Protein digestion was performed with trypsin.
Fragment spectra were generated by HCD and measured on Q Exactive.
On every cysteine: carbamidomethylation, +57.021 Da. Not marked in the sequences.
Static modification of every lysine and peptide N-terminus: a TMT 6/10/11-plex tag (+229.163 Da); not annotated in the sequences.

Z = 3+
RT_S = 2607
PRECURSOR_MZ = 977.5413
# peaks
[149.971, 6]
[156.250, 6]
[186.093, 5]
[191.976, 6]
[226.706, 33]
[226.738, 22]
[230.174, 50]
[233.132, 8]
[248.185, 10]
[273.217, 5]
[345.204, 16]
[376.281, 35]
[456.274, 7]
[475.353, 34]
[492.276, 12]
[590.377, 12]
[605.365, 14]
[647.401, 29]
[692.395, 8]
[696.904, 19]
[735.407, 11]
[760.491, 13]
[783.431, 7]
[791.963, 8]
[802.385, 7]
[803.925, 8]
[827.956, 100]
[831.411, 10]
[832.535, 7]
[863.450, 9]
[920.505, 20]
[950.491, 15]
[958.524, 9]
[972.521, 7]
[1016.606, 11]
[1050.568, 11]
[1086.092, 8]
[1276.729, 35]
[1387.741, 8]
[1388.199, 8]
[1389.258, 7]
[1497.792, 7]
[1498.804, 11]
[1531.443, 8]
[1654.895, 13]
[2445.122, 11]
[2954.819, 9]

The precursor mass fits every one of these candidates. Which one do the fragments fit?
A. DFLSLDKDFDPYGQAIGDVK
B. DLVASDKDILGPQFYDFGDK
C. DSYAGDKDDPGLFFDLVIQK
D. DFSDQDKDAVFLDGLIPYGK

A, that is, DFLSLDKDFDPYGQAIGDVK. The counts of b and y ions that match are 17 for A, 2 for B, 2 for C and 4 for D.

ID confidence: 0.99
Ion assignments:
| m/z | ion |
|---|---|
| 376.281 | y1 +K |
| 475.353 | y2 +V |
| 590.377 | y3 +D |
| 647.401 | y4 +G |
| 760.491 | y5 +I |
| 1016.606 | y8 +GQA |
| 1276.729 | y10 +PY |
| 345.204 | b1 +D |
| 492.276 | b2 +F |
| 605.365 | b3 +L |
| 692.395 | b4 +S |
| 920.505 | b6 +LD |
| 696.904 | b8^2 +KD |
| 1654.895 | b10 +FD |
| 827.956 | b10^2 |
| 1050.568 | b14^2 |
| 1086.092 | b15^2 +A |
| 186.093 | int(GQ) |
| 735.407 | int(DKDF) |
| 230.174 | cleaved tag |